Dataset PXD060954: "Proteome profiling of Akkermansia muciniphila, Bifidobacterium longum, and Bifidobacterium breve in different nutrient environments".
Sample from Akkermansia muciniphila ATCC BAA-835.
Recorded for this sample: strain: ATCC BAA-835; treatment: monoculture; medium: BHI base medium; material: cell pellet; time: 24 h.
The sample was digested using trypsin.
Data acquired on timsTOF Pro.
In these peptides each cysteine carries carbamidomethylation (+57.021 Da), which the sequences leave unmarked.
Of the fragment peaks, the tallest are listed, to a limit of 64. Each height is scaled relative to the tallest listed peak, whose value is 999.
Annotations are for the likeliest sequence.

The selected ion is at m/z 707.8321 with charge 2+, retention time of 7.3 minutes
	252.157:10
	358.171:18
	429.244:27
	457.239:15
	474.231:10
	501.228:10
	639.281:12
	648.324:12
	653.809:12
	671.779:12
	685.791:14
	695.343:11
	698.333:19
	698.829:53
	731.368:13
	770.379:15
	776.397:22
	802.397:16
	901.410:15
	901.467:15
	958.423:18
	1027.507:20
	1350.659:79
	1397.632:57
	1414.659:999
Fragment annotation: 1414.659 p; 698.829 p-18^2; 429.244 a4; 776.397 b7; 958.423 y9; 358.171 b3; 457.239 b4; 901.410 y8; 639.281 y6
Candidate sequences:
* KNDVGYVSGM(ox)SNK (90%)
Modifications: oxidation on M10 | Elemental formula: C58H95N17O22S | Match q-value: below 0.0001 | From protein: Terpene cyclase/mutase family protein (Amuc_1123, B2UR64) | Residues: 457-469 | Protein's organism: Akkermansia muciniphila | Neutral mass: 1413.650 Da | Residues the ladder does not order: K1-D3, Y6-V7, S8-K13